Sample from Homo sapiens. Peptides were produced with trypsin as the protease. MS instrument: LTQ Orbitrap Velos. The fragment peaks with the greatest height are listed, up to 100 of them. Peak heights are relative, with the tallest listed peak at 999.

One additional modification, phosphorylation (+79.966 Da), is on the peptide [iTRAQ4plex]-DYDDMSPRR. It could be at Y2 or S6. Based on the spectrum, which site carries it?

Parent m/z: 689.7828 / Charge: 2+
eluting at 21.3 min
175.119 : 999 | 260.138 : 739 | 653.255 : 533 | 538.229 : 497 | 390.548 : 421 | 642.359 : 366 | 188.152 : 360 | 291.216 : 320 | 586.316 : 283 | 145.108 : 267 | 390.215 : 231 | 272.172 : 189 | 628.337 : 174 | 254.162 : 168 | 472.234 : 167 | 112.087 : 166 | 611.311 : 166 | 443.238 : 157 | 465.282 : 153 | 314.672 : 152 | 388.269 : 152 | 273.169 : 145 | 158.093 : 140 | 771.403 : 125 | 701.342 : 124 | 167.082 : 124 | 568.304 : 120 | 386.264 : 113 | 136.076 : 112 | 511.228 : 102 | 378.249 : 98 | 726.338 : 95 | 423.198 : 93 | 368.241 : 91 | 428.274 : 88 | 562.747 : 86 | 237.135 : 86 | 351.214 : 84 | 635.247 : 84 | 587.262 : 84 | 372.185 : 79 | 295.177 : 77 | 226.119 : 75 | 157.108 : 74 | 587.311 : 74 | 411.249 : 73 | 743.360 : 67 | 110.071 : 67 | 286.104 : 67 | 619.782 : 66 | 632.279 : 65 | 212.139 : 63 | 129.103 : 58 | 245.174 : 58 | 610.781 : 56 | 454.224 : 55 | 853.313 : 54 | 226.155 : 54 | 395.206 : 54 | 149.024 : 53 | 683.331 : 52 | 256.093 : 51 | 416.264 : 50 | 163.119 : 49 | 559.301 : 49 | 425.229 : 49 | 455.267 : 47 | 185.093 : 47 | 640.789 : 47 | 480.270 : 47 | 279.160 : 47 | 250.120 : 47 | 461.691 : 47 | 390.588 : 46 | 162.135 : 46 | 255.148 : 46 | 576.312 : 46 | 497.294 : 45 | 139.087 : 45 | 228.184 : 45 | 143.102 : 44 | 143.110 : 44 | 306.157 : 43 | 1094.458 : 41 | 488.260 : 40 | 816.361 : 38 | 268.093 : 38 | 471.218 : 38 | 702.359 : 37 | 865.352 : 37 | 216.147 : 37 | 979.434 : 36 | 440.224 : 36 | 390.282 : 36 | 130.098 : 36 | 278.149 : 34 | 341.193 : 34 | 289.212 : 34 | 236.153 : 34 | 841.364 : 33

[iTRAQ4plex]-DYDDMS[Phospho]PRR, modified at S6. b2 at 423.198, b3 at 538.229 and b4 at 653.255 can be matched with the modification on S6, but not with it on Y2.

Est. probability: 98%
Peak assignments:
175.119	y1
260.138	b1
653.255	b4
538.229	b3
145.108	cleaved tag
628.337	y5-98
112.087	Imm-R-17
314.672	y5-98^2
158.093	y1-17
136.076	Imm-Y
511.228	y8-98^2
423.198	b2
428.274	y3
635.247	b4-18
372.185	y6-98^2
157.108	y1-18
411.249	y3-17
743.360	y6-98
853.313	b6-98
395.206	a2
640.789	precursor-98^2
497.294	y4-98